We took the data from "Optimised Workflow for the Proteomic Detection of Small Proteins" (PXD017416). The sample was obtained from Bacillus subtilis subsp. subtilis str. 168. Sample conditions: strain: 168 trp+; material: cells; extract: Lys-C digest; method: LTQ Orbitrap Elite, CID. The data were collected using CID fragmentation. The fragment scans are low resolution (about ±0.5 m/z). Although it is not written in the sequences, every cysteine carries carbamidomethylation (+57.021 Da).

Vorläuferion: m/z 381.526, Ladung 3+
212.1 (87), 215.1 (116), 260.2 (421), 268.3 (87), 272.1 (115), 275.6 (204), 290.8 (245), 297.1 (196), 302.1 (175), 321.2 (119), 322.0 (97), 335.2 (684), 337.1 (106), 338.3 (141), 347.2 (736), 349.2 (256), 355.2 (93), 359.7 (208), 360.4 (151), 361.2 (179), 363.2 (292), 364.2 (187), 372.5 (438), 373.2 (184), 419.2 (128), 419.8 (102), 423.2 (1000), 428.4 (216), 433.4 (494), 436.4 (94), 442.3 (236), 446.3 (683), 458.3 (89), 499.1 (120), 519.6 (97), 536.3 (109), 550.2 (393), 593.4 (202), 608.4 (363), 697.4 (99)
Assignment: DRYDFWLK 0.99
Mods: none; Chemical formula: C55H75N13O14; Bond coverage: 5 of 7; Source protein: Valine--tRNA ligase (valS, Q05873); Precursor neutral mass: 1141.556 Da; Stretches of unproven order: D1-R2, Y3-D4
Peak assignments: 260.2: y2, 446.3: y3, 593.4: y4, 297.1: y4 2+, 436.4: y6 2+, 272.1: b2, 550.2: b4, 275.6: b4 2+, 697.4: b5, 349.2: b5 2+, 442.3: b6 2+, 499.1: b7 2+